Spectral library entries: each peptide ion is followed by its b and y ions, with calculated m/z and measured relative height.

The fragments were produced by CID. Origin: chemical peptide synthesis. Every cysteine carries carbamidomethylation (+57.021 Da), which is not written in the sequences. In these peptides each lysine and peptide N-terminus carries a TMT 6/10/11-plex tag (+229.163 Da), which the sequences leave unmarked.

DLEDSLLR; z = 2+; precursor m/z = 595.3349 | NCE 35
175.119 6 y1
345.197 13 b1
401.287 2 y3
458.281 6 b2
488.319 100 y4
603.346 8 y5
702.351 99 b4
732.389 4 y6
789.383 14 b5
845.473 15 y7
902.467 22 b6
1015.551 16 b7

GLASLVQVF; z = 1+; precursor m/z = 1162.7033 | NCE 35
400.276 5 b2
471.313 9 b3
558.345 18 b4
671.429 34 b5
763.435 1 y7
770.497 46 b6
898.556 75 b7
997.624 100 b8

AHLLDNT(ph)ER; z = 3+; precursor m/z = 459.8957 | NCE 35
175.119 9 y1
219.637 5 b2^2
276.179 42 b3^2
300.113 1 y4^2
301.207 4 b1
304.162 35 y2
332.721 25 b4^2
357.626 2 y5^2
390.234 44 b5^2
414.168 8 y6^2
438.266 100 b2
447.256 13 b6^2
470.710 7 y7^2
485.176 2 y3
537.763 5 b7^2
539.240 3 y8^2
551.350 33 b3
599.219 11 y4
602.284 6 b8^2
664.434 4 b4
714.245 38 y5
779.461 1 b5
827.329 14 y6

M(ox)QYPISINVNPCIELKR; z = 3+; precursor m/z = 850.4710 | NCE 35
572.839 50 y7^2
629.861 17 y8^2
668.328 33 b3
792.958 17 y11^2
836.474 17 y12^2
941.543 100 y14^2
1023.074 33 y15^2
1078.580 17 b7
1144.671 50 y7
1258.714 33 y8

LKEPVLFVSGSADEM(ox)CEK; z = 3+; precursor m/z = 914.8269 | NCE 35
343.254 3 b1
350.760 2 b2^2
376.276 24 y1
406.696 3 y4^2
415.281 10 b3^2
463.807 6 b4^2
471.217 3 y5^2
505.318 10 y2
513.342 15 b5^2
528.731 1 y6^2
564.249 4 y7^2
569.884 62 b6^2
607.765 7 y8^2
636.276 7 y9^2
643.418 97 b7^2
665.349 21 y3
679.792 12 y10^2
692.952 100 b8^2
700.512 4 b2
729.326 4 y11^2
736.468 64 b9^2
764.979 29 b10^2
802.860 5 y12^2
808.495 52 b11^2
812.384 17 y4
829.555 21 b3
844.013 16 b12^2
859.402 11 y13^2
901.527 39 b13^2
926.608 2 b4
941.427 17 y5
957.463 3 y15^2
966.048 11 b14^2
1021.984 1 y16^2
1025.676 6 b5
1039.566 20 b15^2
1056.454 30 y6
1119.581 5 b16^2
1127.491 13 y7
1138.760 8 b6
1184.102 27 b17^2
1200.613 3 y17^2
1214.523 6 y8
1271.545 15 y9
1285.828 14 b7
1358.577 29 y10
1384.897 9 b8
1457.645 5 y11
1471.929 4 b9
1528.950 2 b10
1604.713 2 y12
1687.019 1 b12
1717.797 1 y13
1913.919 1 y15

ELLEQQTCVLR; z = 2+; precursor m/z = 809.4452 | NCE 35
288.203 7 y2
324.679 1 y5^2
359.213 66 b1
387.271 6 y3
472.297 76 b2
517.258 16 y8^2
547.302 17 y4
573.800 100 y9^2
585.381 87 b3
630.342 13 y10^2
648.350 46 y5
714.424 87 b4
776.408 49 y6
842.482 26 b5
904.467 71 y7
970.541 31 b6
1033.510 84 y8
1071.588 19 b7
1146.594 70 y9
1231.619 16 b8
1259.678 53 y10
1330.687 24 b9
1443.771 56 b10

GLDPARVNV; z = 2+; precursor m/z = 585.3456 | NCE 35
400.276 2 b2
420.250 3 b6^2
469.785 1 b7^2
515.303 100 b3
526.806 7 b8^2
655.389 91 y6
770.416 1 y7

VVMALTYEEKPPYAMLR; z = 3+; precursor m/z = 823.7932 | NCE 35
288.203 1 y2
329.239 15 b1
419.243 3 y3
424.228 2 y7^2
428.307 19 b2
490.281 4 y4
559.348 17 b3
602.857 63 y8^2
630.385 24 b4
653.344 2 y5
667.379 38 y9^2
731.900 11 y10^2
743.469 23 b5
750.397 11 y6
811.965 79 b10^2
813.432 14 y11^2
844.516 16 b6
847.449 100 y7
860.491 5 b11^2
863.955 16 y12^2
920.497 17 y13^2
956.016 20 y14^2
990.549 12 b13^2
1007.580 3 b7
1021.536 36 y15^2
1026.068 18 b14^2
1071.070 73 y16^2
1091.588 16 b15^2
1136.622 17 b8
1148.130 11 b16^2
1204.707 8 y8
1265.665 15 b9
1333.750 5 y9
1462.793 4 y10
1622.923 7 b10
1625.856 2 y11
1726.904 2 y12

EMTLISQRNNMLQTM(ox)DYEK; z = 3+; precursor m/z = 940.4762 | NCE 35
376.276 50 y1
668.382 100 y3
704.385 17 b4
708.877 17 b10^2
774.397 33 b11^2
783.409 17 y4
817.469 50 b5
830.939 67 b12^2
894.435 50 y12^2
904.501 83 b6
1001.980 17 y14^2
1076.524 50 b16^2
1222.577 33 b18^2

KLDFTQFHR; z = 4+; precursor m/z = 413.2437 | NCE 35
156.593 2 y2^2
175.119 8 y1
230.127 10 y3^2
294.156 7 y4^2
312.178 24 y2
344.680 4 y5^2
350.760 8 b2^2
408.273 56 b3^2
418.214 1 y6^2
459.246 68 y3
481.807 100 b4^2
492.619 8 b8^3
532.331 45 b5^2
587.305 29 y4
596.361 44 b6^2
669.895 8 b7^2
688.353 2 y5

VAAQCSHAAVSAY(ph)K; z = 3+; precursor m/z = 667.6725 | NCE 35
329.239 3 b1
345.675 2 y3^2
376.276 12 y1
389.191 2 y4^2
400.276 2 b2
438.725 1 y5^2
471.313 3 b3
474.244 3 y6^2
492.250 50 b7^2
509.762 3 y7^2
527.769 87 b8^2
563.287 95 b9^2
578.292 4 y8^2
599.371 28 b4
612.821 72 b10^2
619.305 24 y2
621.808 7 y9^2
656.337 21 b11^2
690.343 22 y3
691.856 9 b12^2
759.402 16 b5
777.375 100 y4
801.371 3 y12^2
813.371 6 b13^2
836.889 6 y13^2
846.434 16 b6
876.443 31 y5
947.480 25 y6
983.493 3 b7
1018.517 10 y7
1054.530 1 b8